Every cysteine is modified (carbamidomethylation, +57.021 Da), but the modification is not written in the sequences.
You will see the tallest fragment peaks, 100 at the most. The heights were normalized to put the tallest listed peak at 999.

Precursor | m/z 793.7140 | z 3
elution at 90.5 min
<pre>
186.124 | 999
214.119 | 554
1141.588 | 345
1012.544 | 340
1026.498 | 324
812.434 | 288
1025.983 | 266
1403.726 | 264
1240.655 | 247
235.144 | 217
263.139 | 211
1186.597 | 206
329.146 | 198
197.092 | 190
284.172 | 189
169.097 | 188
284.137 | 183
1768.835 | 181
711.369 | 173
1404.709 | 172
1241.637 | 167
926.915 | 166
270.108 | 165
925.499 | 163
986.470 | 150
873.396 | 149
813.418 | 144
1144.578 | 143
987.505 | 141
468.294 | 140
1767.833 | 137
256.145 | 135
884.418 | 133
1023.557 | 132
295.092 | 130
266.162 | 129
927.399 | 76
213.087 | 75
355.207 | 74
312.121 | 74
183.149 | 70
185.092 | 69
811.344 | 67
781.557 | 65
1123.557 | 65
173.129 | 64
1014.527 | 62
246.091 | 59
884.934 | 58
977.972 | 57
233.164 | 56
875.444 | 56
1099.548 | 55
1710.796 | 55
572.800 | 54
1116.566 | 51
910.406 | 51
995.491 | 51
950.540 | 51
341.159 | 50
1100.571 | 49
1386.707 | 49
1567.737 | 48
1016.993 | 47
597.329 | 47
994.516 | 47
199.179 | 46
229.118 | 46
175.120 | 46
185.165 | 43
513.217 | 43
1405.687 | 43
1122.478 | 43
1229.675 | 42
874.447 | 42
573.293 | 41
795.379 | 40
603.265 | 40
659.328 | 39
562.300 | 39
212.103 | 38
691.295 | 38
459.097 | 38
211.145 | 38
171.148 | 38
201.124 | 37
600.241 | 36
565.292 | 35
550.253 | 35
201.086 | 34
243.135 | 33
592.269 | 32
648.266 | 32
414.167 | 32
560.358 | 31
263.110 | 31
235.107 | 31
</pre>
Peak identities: int(SL-CO) = 173.129, int(DP-CO) = 185.092, a2 = 186.124, b2-NH3 = 197.092, int(SL) = 201.124, int(DP) = 213.087, b2 = 214.119, int(VE) = 229.118, int(YV-CO) = 235.144, int(EL) = 243.135, int(PW-CO) = 256.145, int(YV) = 263.139, y2-H2O = 266.162, int(PW) = 284.137, y2 = 284.172, b3-NH3 = 312.121, b3 = 329.146, int(PWG) = 341.159, y3 = 355.207, int(SYY) = 414.167, y4 = 468.294, y10-H2O^2+ = 562.300, y5 = 597.329, y6 = 711.369, y7 = 812.434, y16^2+ = 884.418, y8 = 925.499, y9-H2O = 994.516, y9 = 1012.544, y18-H2O^2+ = 1016.993, y18^2+ = 1025.983, y10-H2O = 1123.557, y10 = 1141.588, y11 = 1240.655, y12-NH3 = 1386.707, y12 = 1403.726, b14 = 1567.737, y16 = 1767.833, y16 isotope = 1768.835
Possible peptides:
* NVDPWGGSYYVESLTNELAHK 99%
PTMs: none
Chemical formula: C107H155N27O35
Calculated mass: 2378.1179 Da
Share of listed intensity explained: 60%
Bond coverage: 14 of 20
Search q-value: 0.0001

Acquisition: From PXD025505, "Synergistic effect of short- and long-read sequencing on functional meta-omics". Sample details: organism: human gut metagenome; material: feces; clinical group: healthy; extract: protein fraction from sequential DNA/RNA/protein extraction, in-gel tryptic digest. Digestion of the proteins employed trypsin. The data come from Q Exactive HF.